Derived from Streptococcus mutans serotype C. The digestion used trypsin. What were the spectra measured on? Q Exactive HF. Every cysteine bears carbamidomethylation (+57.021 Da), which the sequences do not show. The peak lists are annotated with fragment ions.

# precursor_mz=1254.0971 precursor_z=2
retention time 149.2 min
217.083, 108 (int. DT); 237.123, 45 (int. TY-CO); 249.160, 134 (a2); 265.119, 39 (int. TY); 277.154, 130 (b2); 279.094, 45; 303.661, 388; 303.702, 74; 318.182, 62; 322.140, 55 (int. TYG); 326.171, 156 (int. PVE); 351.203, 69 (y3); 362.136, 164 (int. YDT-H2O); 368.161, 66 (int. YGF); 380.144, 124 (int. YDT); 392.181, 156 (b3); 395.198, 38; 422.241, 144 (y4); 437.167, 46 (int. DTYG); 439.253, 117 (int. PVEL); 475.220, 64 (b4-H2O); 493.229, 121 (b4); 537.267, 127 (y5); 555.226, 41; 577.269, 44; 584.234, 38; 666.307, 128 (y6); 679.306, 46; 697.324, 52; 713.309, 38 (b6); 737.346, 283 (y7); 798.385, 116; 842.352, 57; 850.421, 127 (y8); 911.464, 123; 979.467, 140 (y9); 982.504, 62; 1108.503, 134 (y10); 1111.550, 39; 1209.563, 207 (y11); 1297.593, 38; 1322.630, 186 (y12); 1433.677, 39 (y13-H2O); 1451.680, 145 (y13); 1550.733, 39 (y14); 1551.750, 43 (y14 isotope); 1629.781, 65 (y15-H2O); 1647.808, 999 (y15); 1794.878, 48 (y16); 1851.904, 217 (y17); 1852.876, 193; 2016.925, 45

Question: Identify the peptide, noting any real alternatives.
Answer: LYDTYGFPVELTEELAEDAGFK (confidence 99%)

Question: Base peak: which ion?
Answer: mz=1647.808; ion=y15; description=the last 15 residues (PVELTEELAEDAGFK), charge 1+

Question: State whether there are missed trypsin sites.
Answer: No site was missed.

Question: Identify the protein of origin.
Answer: Alanine--tRNA ligase (alaS, Q8CWY0), residues 397 to 418.

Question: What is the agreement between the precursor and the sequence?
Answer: The computed m/z is 1254.0969; the error is therefore +0.2 ppm.